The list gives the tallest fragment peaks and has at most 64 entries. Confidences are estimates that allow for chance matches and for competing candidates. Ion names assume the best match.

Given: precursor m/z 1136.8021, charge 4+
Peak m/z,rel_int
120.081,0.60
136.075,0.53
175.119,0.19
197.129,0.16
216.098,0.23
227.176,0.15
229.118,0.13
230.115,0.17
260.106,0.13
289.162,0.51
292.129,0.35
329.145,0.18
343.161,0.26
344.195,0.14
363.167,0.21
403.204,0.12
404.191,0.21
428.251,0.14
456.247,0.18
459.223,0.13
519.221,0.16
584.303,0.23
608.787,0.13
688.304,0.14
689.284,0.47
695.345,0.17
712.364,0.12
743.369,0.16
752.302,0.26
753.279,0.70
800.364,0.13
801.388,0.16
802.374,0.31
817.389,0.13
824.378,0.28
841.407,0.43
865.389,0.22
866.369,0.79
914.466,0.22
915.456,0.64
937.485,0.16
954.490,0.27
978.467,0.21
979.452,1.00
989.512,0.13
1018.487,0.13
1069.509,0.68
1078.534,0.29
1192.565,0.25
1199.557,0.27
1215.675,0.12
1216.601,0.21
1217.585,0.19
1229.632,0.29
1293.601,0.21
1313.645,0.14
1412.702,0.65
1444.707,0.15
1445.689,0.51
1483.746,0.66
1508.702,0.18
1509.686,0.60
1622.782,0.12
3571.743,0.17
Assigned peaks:
- y1 +R, 175.119
- y2 +N, 289.162
- y3 +N(+0.98), 404.191
- y4 +D, 519.221
- y6 +SM(+15.99), 753.279
- y7 +L, 866.369
- y8 +I, 979.452
- y9 +V, 1078.534
- y10 +N, 1192.565
- y11 +T, 1293.601
- y13 +SE, 1509.686
- y14 +I, 1622.782
- b2 +LD, 229.118
- b3 +N, 343.161
- b4 +L, 456.247
- b5 +Q, 584.303
- b6 +Q, 712.364
- b7 +E, 841.407
- b8 +I, 954.490
- b9 +D, 1069.509
- b10 +F, 1216.601
- y6-CH4SO, 689.284
- y7-CH4SO, 802.374
- y8-CH4SO, 915.456
- y13-CH4SO, 1445.689
- b6-NH3, 695.345
- b7-NH3, 824.378
- b10-NH3, 1199.557
- b12-H2O, 1412.702
- b13-H2O, 1483.746
- a4, 428.251
- int. SQ, 216.098
- int. IL, 227.176
- int. QT, 230.115
- int. QM, 260.106
- int. YQ, 292.129
- int. QAE, 329.145
- int. YQA, 363.167
- imm. F, 120.081
- imm. Y, 136.075
Possible sequences:
1. LDNLQQEIDFLTALYQAELSQMQTQISETNVILSM(+15.99)DN(+0.98)NR (good)
Modified residues: oxidation on M35 and deamidation on N37
Theoretical neutral mass: 4543.1734 Da
Matched intensity: 78%
Cleavages seen: 21 of 38
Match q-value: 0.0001
Protein match: Keratin, type II cytoskeletal 1 (KRT1, P04264)
Position in protein: 305-343
Organism: Homo sapiens
Observed mass: 4543.179 Da
Order not fixed by the main ion series: L1-D2, L11-Q25, S27-E28, S34-M35

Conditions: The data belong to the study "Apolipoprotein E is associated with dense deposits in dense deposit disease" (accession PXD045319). The sample was taken from Homo sapiens. Conditions of this sample: material: laser-microdissected glomeruli (FFPE kidney biopsy). Digestion was done with trypsin.